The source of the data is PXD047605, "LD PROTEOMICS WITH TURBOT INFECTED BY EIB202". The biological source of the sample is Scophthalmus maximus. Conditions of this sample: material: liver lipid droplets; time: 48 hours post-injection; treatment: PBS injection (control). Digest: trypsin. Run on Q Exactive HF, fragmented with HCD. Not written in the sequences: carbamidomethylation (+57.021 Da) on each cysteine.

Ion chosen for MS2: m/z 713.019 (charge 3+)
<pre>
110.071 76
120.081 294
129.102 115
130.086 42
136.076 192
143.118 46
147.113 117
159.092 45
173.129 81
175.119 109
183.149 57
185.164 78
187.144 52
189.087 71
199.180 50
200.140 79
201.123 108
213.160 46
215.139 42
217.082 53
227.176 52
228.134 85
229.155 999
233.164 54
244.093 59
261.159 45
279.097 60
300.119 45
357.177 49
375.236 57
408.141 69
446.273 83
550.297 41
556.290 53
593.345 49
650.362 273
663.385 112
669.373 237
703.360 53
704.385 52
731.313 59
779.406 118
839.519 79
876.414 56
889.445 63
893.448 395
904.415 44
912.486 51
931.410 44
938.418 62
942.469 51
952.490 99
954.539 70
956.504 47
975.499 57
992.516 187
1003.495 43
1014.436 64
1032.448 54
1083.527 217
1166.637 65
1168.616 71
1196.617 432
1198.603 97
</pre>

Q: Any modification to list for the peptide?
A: No modification to report.

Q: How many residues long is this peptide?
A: It contains 20 residues.

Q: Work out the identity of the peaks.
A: y1 +R (175.119), y3 +TV (375.236), y4 +A (446.273), y5 +F (593.345), y6 +G (650.362), y7 +E (779.406), y8 +N (893.448), y9 +V (992.516), b2 +DT (217.082), b9 (931.410), b10 +T (1032.448), y8-NH3 (876.414), y9-NH3 (975.499), b3-H2O (300.119), b10-H2O (1014.436), a2 (189.087), ENI internal (357.177), imm(F) (120.081)

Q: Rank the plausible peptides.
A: DTTGENIAETLVNEGFATVR
Confidence: 0.99
Close rivals: none found

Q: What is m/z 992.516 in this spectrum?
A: Peak m/z 992.516 -> y9: the last 9 residues (VNEGFATVR), charge 1+.